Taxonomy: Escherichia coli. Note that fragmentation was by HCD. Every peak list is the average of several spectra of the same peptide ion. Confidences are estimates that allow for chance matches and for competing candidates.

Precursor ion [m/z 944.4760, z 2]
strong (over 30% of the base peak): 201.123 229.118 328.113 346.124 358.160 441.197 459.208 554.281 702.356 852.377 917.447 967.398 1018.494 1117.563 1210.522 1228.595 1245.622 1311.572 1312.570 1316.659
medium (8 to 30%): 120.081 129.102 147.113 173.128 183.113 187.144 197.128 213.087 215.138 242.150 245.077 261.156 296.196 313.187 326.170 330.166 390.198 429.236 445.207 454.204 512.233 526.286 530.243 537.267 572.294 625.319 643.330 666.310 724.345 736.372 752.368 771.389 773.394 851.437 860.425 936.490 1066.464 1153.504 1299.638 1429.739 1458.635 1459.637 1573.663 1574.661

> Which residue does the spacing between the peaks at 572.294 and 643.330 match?
Delta = 71.036; match: alanine (A) (residue mass 71.037).

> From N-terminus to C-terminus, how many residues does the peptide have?
18 residues.

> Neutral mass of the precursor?
It is 1886.937 Da, since (m/z − 1.00728) × 2 gives that value.

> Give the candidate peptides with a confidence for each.
IDETIAQVTGSAHVGNLY (prob. 0.99)

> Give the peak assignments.
187.144: int(TI-CO) | 197.128: int(TI-H2O) | 201.123: a2 | 215.138: int(TI) | 229.118: b2 | 245.077: int(DE) | 313.187: int(IAQ) | 328.113: int(DET-H2O) | 330.166: a3 | 346.124: int(DET) | 358.160: b3 | 441.197: b4-H2O | 459.208: b4 | 554.281: b5-H2O | 572.294: b5 | 625.319: b6-H2O | 643.330: b6 | 702.356: y6 | 771.389: b7 | 773.394: y7 | 860.425: y8 | 917.447: y9 | 1018.494: y10 | 1117.563: y11 | 1228.595: y12-NH3 | 1245.622: y12 | 1299.638: y13-NH3 | 1316.659: y13 | 1429.739: y14